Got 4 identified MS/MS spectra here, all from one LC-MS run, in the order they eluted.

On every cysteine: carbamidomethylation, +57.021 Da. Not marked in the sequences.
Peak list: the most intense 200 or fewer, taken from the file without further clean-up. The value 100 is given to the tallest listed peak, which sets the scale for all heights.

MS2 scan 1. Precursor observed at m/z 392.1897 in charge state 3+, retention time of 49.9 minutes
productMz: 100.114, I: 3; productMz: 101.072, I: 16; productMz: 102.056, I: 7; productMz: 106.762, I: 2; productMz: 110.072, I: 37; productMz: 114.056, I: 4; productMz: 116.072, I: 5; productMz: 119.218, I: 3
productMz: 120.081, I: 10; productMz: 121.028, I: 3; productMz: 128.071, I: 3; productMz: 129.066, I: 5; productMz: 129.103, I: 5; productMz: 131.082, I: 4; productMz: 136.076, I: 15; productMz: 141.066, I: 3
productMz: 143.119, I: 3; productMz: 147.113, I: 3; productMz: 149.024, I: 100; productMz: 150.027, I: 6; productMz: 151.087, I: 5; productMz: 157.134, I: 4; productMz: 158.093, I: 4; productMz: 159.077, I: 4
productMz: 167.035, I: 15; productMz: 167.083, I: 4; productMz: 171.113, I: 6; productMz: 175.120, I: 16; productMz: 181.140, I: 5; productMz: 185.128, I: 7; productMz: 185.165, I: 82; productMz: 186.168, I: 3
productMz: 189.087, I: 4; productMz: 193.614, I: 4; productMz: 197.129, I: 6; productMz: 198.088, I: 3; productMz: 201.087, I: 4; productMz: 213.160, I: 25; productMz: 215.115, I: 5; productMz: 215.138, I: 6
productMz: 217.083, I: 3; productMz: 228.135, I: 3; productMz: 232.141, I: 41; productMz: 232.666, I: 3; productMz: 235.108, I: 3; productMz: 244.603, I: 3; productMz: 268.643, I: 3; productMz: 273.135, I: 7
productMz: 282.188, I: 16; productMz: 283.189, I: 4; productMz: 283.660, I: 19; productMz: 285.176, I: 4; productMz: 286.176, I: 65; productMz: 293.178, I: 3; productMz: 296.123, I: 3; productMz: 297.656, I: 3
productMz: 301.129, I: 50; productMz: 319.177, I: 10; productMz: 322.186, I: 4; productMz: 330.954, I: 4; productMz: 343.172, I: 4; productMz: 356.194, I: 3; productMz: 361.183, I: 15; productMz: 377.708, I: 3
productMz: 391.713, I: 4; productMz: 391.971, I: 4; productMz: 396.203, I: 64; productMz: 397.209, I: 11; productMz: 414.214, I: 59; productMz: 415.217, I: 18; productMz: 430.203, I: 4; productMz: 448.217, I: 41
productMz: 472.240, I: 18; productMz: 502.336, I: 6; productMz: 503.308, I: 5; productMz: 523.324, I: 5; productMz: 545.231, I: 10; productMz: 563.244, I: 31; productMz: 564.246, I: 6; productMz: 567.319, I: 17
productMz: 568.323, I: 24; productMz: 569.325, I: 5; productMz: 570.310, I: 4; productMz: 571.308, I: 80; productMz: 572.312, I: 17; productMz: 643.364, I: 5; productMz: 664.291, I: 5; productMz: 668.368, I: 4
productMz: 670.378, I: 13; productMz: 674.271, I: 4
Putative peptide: HYIPTDSEGR
ID confidence: 0.99
Calculated mass: 1173.5415 Da
Protein: BTB/POZ domain-containing protein KCTD7 (KCTD7, Q96MP8)
Taxon: Homo sapiens
Marked peaks:
102.056	immonium E
110.072	immonium H
136.076	immonium Y
158.093	y1-NH3
175.120	y1
215.115	y2-NH3
232.141	y2
273.135	a2
297.656	b5-H2O++
301.129	b2
343.172	y3-H2O
361.183	y3
396.203	b3-H2O
397.209	b3-H2O isotope
414.214	b3
415.217	b3 isotope
430.203	y4-H2O
448.217	y4
545.231	y5-H2O
563.244	y5
564.246	y5 isotope
664.291	y6

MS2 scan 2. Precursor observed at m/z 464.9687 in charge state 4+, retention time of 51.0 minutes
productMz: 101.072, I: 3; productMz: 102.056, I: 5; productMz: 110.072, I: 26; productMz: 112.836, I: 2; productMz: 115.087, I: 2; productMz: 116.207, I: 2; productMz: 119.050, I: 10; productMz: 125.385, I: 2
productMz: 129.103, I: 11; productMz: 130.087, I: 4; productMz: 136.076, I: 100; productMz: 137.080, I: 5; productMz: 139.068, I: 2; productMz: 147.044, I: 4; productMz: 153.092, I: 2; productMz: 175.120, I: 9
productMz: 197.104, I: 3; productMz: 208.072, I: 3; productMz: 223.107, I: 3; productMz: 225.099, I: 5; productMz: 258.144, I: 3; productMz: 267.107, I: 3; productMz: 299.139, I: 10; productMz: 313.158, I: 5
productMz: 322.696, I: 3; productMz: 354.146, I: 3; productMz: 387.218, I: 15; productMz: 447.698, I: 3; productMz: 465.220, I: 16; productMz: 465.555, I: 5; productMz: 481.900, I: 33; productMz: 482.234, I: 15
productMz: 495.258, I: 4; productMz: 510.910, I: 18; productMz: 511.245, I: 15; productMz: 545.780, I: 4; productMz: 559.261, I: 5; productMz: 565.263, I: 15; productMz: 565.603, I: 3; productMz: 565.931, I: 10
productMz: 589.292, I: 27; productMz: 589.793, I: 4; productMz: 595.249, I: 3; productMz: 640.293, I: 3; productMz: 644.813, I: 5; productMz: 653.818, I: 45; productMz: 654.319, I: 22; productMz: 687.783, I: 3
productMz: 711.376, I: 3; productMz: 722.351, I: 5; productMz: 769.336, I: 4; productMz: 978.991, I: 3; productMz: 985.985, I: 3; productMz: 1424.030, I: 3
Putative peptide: YYSHESTSEEREALR
ID confidence: 0.99
Calculated mass: 1855.8337 Da
Protein: TBC1 domain family member 16 (TBC1D16, Q8TBP0)
Taxon: Homo sapiens
Marked peaks:
102.056	immonium E
110.072	immonium H
136.076	immonium Y
137.080	immonium Y isotope
175.120	y1
197.104	SH-CO internal
225.099	SH internal
299.139	a2
322.696	y5++
387.218	y6++
481.900	y12+++
482.234	y12+++ isotope
495.258	y8++
510.910	y13+++
511.245	y13+++ isotope
545.780	y9++
565.263	y14+++
565.603	y14+++ isotope
589.292	y10++
589.793	y10++ isotope
644.813	y11-H2O++
653.818	y11++
654.319	y11++ isotope
722.351	y12++

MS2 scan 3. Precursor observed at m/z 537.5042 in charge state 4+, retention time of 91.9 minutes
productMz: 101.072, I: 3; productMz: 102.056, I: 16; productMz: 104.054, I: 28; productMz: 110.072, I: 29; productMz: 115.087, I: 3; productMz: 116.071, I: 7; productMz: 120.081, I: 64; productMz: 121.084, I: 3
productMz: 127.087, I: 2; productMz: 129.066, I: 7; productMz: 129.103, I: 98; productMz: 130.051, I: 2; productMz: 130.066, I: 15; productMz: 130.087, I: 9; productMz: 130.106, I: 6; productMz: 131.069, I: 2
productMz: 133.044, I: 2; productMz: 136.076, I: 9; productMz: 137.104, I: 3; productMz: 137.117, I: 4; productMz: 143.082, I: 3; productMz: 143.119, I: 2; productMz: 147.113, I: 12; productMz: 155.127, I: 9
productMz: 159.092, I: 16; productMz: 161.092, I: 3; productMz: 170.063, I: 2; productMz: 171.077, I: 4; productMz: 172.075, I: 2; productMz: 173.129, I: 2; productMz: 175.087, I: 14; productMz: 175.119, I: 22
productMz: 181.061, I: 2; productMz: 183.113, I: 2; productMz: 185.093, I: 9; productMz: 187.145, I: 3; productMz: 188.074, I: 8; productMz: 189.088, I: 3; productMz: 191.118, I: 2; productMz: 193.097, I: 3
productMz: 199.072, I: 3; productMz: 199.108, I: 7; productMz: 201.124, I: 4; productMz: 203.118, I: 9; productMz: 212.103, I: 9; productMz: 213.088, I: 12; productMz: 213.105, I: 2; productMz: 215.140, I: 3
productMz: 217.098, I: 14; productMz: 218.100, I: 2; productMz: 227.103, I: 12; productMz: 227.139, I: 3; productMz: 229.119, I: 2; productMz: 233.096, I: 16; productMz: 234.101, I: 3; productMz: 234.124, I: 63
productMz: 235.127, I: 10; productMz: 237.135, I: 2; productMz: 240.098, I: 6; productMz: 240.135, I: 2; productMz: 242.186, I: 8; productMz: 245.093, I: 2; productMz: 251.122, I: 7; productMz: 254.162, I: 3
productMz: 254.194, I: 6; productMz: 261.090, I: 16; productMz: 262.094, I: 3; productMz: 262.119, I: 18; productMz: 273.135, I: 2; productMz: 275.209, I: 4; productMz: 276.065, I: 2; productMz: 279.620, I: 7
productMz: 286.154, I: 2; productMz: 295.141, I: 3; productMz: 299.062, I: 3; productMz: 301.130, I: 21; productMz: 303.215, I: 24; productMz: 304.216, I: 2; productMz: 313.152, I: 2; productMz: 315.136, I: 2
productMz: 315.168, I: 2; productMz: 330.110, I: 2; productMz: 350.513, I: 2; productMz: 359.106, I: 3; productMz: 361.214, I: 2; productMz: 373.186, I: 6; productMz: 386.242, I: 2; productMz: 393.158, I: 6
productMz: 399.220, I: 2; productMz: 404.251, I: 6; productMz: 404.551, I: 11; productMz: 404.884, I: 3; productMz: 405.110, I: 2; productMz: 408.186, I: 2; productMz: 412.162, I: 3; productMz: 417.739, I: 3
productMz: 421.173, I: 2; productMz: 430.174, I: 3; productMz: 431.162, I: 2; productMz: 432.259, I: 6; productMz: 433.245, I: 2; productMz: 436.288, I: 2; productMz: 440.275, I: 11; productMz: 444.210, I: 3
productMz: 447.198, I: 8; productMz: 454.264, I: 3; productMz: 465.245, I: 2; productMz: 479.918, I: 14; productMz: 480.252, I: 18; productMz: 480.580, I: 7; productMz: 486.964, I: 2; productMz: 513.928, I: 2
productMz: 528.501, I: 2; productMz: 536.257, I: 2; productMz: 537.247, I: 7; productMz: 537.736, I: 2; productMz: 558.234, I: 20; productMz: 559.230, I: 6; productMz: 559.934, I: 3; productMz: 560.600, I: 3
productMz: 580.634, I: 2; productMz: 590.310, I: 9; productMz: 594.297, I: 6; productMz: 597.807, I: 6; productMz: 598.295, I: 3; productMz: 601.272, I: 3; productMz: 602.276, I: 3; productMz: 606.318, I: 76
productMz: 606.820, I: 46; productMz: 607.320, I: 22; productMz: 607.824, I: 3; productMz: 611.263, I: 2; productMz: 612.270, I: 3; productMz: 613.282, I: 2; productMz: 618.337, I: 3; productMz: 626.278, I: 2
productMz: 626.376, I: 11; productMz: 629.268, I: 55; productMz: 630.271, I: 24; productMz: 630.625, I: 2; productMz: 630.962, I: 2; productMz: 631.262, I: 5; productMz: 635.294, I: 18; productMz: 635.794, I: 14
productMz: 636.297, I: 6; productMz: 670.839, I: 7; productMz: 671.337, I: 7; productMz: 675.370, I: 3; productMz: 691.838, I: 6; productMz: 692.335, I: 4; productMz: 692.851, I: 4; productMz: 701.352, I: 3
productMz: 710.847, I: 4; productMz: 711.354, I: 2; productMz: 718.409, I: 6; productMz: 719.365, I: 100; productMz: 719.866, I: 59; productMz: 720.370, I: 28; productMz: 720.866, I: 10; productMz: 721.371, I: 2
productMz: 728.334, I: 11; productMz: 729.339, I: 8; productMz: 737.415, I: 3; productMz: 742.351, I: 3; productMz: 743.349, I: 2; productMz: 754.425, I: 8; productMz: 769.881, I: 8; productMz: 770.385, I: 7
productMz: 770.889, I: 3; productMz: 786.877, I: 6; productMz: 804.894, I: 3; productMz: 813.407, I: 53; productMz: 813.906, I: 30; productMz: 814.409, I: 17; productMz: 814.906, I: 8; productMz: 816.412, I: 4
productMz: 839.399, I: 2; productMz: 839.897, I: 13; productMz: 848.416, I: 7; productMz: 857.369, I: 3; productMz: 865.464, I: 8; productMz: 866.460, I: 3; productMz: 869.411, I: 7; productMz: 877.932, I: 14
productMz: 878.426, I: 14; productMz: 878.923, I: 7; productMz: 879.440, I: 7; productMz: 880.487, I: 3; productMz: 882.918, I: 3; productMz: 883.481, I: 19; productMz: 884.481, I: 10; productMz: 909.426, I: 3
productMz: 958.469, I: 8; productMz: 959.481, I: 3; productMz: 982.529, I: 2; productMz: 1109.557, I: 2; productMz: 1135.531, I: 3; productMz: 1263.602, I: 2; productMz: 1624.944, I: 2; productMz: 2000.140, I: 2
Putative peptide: NFMESTPEPRPNEWEKR
ID confidence: 0.99
Calculated mass: 2145.9902 Da
Protein: Band 4.1-like protein 2 (EPB41L2, O43491)
Taxon: Homo sapiens
Marked peaks:
102.056	immonium E
104.054	immonium M
120.081	immonium F
121.084	immonium F isotope
159.092	immonium W
161.092	ST-CO internal
171.077	ST-H2O internal
175.119	y1
189.088	ST internal
199.108	TP internal
212.103	PN internal
213.105	PN internal isotope
227.103	PE internal
233.096	ME-CO internal
234.101	ME-CO internal isotope
234.124	a2
235.127	a2 isotope
245.093	b2-NH3
254.162	PR internal
261.090	ME internal
262.094	ME internal isotope
262.119	b2
303.215	y2
304.216	y2 isotope
393.158	b3
404.551	y9+++
404.884	y9+++ isotope
412.162	NEW-H2O internal
430.174	NEW internal
432.259	y3
479.918	y11+++
480.252	y11+++ isotope
594.297	PRPNE internal
597.807	y9-NH3++
606.318	y9++
606.820	y9++ isotope
607.320	y9++ 2nd isotope
607.824	y9++ 3rd isotope
618.337	y4
635.294	b11-NH3++
635.794	b11-NH3++ isotope
636.297	b11-NH3++ 2nd isotope
670.839	y10++
671.337	y10++ isotope
710.847	y11-NH3++
711.354	y11-NH3++ isotope
719.365	y11++
719.866	y11++ isotope
720.370	y11++ 2nd isotope
720.866	y11++ 3rd isotope
769.881	y12++
770.385	y12++ isotope
770.889	y12++ 2nd isotope
804.894	y13-NH3++
813.407	y13++
813.906	y13++ isotope
814.409	y13++ 2nd isotope
814.906	y13++ 3rd isotope
869.411	y14-NH3++
877.932	y14++
958.469	y7

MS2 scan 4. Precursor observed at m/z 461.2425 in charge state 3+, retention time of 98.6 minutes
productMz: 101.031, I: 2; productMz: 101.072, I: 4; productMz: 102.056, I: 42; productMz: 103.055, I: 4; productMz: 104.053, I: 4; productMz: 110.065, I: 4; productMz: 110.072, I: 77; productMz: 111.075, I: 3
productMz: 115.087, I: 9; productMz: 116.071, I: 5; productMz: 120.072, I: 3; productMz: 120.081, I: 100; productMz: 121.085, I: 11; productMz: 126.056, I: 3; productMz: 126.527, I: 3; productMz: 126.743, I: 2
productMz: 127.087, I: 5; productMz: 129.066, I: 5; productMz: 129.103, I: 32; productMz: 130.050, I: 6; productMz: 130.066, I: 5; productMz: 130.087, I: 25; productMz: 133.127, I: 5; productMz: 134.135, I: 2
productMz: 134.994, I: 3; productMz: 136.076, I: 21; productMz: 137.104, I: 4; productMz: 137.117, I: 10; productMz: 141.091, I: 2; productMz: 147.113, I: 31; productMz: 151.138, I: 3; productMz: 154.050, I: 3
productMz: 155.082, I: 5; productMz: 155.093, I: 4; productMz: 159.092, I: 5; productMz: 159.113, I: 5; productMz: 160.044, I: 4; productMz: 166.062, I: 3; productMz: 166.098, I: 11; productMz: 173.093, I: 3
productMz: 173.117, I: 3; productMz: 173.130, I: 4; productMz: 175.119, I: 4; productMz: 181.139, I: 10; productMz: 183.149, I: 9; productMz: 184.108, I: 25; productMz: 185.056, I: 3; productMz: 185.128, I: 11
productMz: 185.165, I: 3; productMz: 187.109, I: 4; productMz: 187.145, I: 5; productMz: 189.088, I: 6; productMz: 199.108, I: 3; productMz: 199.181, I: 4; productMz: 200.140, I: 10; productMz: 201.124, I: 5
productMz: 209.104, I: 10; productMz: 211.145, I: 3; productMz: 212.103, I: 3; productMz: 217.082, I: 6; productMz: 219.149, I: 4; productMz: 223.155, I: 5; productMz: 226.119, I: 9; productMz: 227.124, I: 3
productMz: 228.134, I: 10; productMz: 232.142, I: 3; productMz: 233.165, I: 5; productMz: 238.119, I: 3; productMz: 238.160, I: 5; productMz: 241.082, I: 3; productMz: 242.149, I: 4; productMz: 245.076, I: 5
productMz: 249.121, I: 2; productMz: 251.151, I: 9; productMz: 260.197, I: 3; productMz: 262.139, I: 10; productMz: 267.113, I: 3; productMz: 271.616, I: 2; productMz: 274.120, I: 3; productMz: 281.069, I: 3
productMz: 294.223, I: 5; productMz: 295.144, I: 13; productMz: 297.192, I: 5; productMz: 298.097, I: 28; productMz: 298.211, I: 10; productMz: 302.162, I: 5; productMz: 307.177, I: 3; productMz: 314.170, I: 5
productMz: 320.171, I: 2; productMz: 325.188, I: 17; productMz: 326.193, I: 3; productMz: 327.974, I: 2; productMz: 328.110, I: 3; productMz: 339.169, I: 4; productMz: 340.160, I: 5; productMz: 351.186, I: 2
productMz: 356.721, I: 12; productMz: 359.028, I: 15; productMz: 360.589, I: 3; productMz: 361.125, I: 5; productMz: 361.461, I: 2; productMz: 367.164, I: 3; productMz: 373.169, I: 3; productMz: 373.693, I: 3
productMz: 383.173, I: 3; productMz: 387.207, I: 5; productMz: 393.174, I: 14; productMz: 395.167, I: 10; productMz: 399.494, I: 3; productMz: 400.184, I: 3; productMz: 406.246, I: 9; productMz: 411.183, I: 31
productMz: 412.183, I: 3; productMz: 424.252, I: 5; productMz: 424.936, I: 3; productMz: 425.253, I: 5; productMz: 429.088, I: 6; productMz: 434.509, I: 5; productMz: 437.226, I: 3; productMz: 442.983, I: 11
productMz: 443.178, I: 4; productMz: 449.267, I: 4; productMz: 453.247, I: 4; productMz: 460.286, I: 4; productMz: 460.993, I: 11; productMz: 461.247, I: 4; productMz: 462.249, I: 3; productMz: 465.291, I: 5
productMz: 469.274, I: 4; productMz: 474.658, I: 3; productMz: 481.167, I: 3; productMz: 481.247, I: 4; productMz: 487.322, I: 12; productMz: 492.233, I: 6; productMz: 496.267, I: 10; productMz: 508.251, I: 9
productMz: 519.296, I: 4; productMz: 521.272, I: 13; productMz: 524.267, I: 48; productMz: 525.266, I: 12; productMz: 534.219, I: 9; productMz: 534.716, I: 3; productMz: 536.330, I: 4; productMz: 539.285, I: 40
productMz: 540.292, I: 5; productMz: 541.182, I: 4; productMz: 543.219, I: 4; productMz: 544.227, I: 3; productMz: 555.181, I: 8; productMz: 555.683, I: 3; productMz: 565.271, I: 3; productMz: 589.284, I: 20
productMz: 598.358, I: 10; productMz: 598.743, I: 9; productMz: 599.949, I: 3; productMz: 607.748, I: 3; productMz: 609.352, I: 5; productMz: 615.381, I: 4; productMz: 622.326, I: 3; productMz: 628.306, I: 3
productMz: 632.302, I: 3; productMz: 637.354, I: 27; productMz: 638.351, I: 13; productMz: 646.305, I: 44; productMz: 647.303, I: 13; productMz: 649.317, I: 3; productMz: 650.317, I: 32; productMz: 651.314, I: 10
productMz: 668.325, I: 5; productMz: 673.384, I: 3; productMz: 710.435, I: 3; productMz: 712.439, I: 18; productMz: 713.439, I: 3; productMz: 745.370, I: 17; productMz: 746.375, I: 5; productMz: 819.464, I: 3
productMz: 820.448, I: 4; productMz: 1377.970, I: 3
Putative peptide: HCLLIVGPTEDK
ID confidence: 0.99
Calculated mass: 1380.7071 Da
Protein: Chaperone Ric-8B (RIC8B, Q9NVN3)
Taxon: Homo sapiens
Marked peaks:
102.056	immonium E
110.072	immonium H
111.075	immonium H isotope
129.103	y1-H2O
130.087	y1-NH3
147.113	y1
262.139	y2
295.144	y5++
298.097	b2
373.169	y3-H2O
387.207	CLL internal
393.174	b3-H2O
411.183	b3
412.183	b3 isotope
443.178	PTED internal
461.247	precursor+++
492.233	y4
496.267	b9++
524.267	b4
525.266	b4 isotope
589.284	y5
609.352	a5
628.306	y6-H2O
637.354	b5
646.305	y6
647.303	y6 isotope
745.370	y7
746.375	y7 isotope

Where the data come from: Sample origin: Homo sapiens. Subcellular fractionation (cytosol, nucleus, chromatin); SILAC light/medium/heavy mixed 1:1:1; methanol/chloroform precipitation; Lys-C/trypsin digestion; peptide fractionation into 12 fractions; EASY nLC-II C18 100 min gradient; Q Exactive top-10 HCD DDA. The protease used was trypsin. Frag. method: HCD.